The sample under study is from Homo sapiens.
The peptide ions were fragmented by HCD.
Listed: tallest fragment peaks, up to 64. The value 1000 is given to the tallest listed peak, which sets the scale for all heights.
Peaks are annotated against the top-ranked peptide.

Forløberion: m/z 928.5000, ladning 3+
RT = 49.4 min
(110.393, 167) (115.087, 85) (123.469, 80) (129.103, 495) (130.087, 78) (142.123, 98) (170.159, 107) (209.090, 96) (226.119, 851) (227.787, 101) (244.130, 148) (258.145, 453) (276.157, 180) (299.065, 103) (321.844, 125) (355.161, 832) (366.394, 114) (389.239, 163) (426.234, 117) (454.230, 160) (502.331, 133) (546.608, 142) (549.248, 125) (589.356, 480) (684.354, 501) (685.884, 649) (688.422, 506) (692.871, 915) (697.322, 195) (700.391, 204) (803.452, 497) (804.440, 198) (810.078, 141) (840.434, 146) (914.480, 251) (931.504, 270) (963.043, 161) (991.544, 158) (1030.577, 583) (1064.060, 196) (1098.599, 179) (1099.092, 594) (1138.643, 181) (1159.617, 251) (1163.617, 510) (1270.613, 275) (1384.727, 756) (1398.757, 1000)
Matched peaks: y2 (276.16), y3 (389.24), y4 (502.33), y5 (589.36), y6 (688.42), y7 (803.45), y8 (931.50), y9 (1030.58), y10 (1159.62), y12 (1384.73), y12++ (692.87), b14 (1398.76), y1-H2O (129.10), y1-NH3 (130.09), y2-H2O (258.15), y8-NH3 (914.48), y12-NH3++ (684.35), int PQ (226.12), int PQE (355.16), int SLPQ (426.23), int PQEV (454.23)
Ranking:
1) ASGDATVRQKIASLPQEVQDVSLLEK at M+1 (90%)
Calculated mass: 2781.4872 Da
Matched intensity: 64%
Bond coverage: 10 of 25
Protein match: Regulation of nuclear pre-mRNA domain-containing protein 1B (RPRD1B, Q9NQG5)
Taxon: Homo sapiens
Observed mass: 2782.478 Da (M+1 peak)
Order not shown by the fragments: A1-L14, P15-Q16, E25-K26